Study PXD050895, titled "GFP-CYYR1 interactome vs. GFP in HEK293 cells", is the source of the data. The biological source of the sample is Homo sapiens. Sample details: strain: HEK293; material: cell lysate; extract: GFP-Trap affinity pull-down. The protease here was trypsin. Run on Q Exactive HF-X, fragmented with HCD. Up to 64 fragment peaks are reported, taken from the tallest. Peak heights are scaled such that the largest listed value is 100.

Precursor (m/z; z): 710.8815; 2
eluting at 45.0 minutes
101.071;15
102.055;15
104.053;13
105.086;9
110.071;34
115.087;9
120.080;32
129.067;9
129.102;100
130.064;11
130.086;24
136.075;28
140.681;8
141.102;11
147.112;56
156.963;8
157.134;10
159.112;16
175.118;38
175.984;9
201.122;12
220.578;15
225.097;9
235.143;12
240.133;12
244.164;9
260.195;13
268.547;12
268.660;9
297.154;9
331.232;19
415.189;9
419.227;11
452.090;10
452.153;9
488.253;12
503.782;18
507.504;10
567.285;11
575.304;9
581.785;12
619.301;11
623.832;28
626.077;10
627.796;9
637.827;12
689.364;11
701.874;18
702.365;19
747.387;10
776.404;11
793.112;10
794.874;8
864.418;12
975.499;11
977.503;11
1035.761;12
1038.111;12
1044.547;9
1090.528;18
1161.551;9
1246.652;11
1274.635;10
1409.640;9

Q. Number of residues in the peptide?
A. The peptide is 11 residues long.

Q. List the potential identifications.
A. REWFKVEDAIK (99%)

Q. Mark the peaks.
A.
| m/z | ion |
|---|---|
| 102.055 | imm. E |
| 120.080 | imm. F |
| 129.102 | y1-18 |
| 130.086 | y1-17 |
| 147.112 | y1 |
| 260.195 | y2 |
| 331.232 | y3 |
| 488.253 | b7^2+ |
| 575.304 | y5 |
| 619.301 | b4 |
| 623.832 | y10-18^2+ |
| 637.827 | b10^2+ |
| 701.874 | parent-18^2+ |
| 702.365 | parent-17^2+ |
| 747.387 | b5 |
| 975.499 | b7 |
| 1090.528 | b8 |
| 1161.551 | b9 |
| 1246.652 | y10-18 |
| 1274.635 | b10 |

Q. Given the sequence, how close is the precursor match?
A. Calculation gives m/z 710.8828, hence an error of -1.8 ppm.

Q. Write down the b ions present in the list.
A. b4, b5, b7, b8, b9 and b10.